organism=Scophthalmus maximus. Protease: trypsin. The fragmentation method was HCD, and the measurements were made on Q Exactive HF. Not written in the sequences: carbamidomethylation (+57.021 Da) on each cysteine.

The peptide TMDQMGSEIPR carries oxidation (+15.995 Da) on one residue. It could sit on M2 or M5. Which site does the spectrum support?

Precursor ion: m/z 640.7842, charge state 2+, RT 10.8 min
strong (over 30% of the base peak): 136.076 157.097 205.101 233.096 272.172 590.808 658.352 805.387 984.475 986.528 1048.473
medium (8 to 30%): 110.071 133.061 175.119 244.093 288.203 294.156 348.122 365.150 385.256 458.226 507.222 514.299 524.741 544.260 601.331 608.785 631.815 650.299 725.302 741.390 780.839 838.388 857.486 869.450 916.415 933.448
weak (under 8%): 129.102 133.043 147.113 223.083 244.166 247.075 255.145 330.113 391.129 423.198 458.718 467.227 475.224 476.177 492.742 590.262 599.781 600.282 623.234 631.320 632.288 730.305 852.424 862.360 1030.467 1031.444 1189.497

For b_2 at 233.096, y_7 at 805.387 and y_9 at 1048.473, M5 gives a match and placement on M2 gives none. The site of modification is M5; the peptide is TMDQM(ox)GSEIPR.

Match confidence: high, 99%
Peak labels: 175.119 = y_1, 205.101 = a_2, 233.096 = b_2, 244.093 = internal DQ, 247.075 = internal MD, 255.145 = y_2-NH3, 272.172 = y_2, 330.113 = b_3-H2O, 348.122 = b_3, 385.256 = y_3, 391.129 = internal DQM(ox), 458.226 = y_8-H2O++, 458.718 = y_8-NH3++, 467.227 = y_8++, 476.177 = b_4, 492.742 = y_9-CH4SO++, 514.299 = y_4, 524.741 = y_9++, 590.262 = y_10++, 601.331 = y_5, 608.785 = p-CH4SO++, 658.352 = y_6, 741.390 = y_7-CH4SO, 805.387 = y_7, 869.450 = y_8-CH4SO, 916.415 = y_8-NH3, 933.448 = y_8, 984.475 = y_9-CH4SO, 1030.467 = y_9-H2O, 1031.444 = y_9-NH3, 1048.473 = y_9